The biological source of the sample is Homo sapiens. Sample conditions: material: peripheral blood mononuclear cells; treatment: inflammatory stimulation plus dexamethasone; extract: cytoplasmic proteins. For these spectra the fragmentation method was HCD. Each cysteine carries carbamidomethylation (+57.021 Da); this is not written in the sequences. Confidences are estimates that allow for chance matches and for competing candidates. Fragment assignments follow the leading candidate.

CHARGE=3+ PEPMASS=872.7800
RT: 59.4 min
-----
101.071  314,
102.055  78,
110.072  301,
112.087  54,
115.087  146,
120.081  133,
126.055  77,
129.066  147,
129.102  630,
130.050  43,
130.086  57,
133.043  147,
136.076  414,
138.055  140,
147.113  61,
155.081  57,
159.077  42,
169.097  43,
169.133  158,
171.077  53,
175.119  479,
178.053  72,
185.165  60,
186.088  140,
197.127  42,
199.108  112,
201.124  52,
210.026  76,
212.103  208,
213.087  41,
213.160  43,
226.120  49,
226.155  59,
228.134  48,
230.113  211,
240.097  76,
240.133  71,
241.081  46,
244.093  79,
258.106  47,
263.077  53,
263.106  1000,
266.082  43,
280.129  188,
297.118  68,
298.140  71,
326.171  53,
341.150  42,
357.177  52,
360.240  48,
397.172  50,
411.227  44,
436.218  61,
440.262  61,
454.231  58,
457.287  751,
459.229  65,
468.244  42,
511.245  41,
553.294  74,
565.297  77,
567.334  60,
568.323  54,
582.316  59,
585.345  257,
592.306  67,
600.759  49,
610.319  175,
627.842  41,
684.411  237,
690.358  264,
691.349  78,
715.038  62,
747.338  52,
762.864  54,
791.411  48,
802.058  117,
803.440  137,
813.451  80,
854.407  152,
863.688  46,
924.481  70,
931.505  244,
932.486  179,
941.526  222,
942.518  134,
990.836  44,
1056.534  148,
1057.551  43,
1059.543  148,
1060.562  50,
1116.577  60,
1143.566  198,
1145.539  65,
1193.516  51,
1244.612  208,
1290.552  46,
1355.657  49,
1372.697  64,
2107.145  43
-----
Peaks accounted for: 175.119 is y1 +R; 360.240 is y3 +GK; 457.287 is y4 +P; 585.345 is y5 +Q; 684.411 is y6 +V; 813.451 is y7 +E; 941.526 is y8 +Q; 1056.534 is y9 +D; 1143.566 is y10 +S; 1244.612 is y11 +T; 326.171 is b3 +[Gln->pyro-Glu]-QLT; 454.231 is b4 +Q; 553.294 is b5 +V; 690.358 is b6 +H; 803.440 is b7 +L; 931.505 is b8 +Q; 1059.543 is b9 +Q; 1116.577 is b10 +G; 1372.697 is b12 +QQ; 440.262 is y4-NH3; 568.323 is y5-NH3; 924.481 is y8-NH3; 436.218 is b4-H2O; 1355.657 is b12-NH3; 197.127 is a2; 357.177 is int(QEV); 101.071 is imm(Q); 102.055 is imm(E); 110.072 is imm(H); 112.087 is imm(R-NH3)
Putative peptide: [Gln->pyro-Glu]-QLTQVHLQQGQQTSDQEVQPGKR
Estimated probability: 0.99
Elemental formula: C109H178N36O39; Precursor error: +5.0 ppm; Bonds covered: 18 of 22; Protein: Transcription factor Sp4 (SP4, Q02446); Position in protein: 597-619; Neutral mass: 2615.318 Da